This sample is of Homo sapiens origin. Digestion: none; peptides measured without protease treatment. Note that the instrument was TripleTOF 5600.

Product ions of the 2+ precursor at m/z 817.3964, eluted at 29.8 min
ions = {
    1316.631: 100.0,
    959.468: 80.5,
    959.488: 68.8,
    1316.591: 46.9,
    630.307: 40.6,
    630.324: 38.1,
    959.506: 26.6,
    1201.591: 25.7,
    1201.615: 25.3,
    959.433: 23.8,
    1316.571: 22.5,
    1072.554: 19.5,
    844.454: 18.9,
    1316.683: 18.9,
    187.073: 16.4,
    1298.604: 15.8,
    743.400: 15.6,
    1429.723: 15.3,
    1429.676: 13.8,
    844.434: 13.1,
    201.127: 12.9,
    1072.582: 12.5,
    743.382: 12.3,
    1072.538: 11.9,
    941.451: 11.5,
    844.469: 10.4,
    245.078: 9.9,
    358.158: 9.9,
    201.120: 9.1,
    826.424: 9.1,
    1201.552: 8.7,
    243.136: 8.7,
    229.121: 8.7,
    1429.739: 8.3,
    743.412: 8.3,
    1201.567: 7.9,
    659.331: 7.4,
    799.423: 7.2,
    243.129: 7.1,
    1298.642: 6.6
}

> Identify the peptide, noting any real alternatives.
RASLSDLTDLEDIEG
Reliability: 0.99
Competing matches: nothing close

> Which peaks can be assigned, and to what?
187.073 y2-H2O, 229.121 int(DL), 243.136 int(LE), 245.078 int(ED), 630.324 b6, 743.400 b7, 844.454 b8, 941.451 b9-H2O, 959.488 b9, 1072.554 b10, 1201.615 b11, 1298.604 b12-H2O, 1316.631 b12, 1429.723 b13

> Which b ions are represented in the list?
b6, b7, b8, b9, b10, b11, b12 and b13.

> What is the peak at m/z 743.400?
Ion: b7. m/z: 743.400. Corresponds to the first 7 residues (RASLSDL), charge 1+.